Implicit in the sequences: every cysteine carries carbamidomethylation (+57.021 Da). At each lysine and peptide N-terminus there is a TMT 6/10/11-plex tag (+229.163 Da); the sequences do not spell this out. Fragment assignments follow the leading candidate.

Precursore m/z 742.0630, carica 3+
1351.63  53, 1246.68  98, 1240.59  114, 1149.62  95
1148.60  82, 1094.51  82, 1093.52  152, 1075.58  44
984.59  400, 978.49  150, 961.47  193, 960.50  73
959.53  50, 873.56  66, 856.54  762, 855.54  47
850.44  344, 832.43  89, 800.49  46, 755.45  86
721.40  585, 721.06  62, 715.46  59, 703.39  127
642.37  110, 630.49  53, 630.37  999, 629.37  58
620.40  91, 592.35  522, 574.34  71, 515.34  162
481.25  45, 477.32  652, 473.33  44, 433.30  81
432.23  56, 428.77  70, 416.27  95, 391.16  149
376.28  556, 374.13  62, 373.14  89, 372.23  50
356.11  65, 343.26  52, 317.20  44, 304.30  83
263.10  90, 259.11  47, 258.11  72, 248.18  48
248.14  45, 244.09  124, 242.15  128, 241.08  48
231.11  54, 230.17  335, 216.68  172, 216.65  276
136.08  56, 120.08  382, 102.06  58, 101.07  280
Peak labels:
m/z 376.28: y1
m/z 477.32: y2
m/z 592.35: y3
m/z 721.40: y4
m/z 850.44: y5
m/z 978.49: y6
m/z 1093.52: y7
m/z 1240.59: y8
m/z 317.20: b1
m/z 416.27: b2
m/z 515.34: b3
m/z 630.37: b4
m/z 856.54: b6
m/z 984.59: b7
m/z 1246.68: b9
m/z 574.34: y3-H2O
m/z 703.39: y4-H2O
m/z 832.43: y5-H2O
m/z 961.47: y6-NH3
m/z 1351.63: y9-NH3
m/z 242.15: int. IQ
m/z 244.09: int. DQ
m/z 258.11: int. QE
m/z 263.10: int. FD
m/z 391.16: int. QFD
m/z 101.07: imm. Q
m/z 102.06: imm. E
m/z 120.08: imm. F
m/z 230.17: cleaved tag
Peptide call: SVVDLIQFDQEEDTK [99%]
Mods: only the fixed ones
Calculated monoisotopic mass: 2223.1676 Da
Share of listed intensity explained: 75%
From protein: Ufm1-specific protease 2 (Ufsp2, Q5XIB4)
Observed mass: 2223.167 Da
Order not fixed by the main ion series: none

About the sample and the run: Species: Rattus norvegicus. The sample: material: adenohypophysis; multiplexed conditions: negative control and GnRH (gonadorelin) treated. The enzyme used for digestion was trypsin. Fragmentation was carried out by HCD, with Q Exactive HF as the instrument.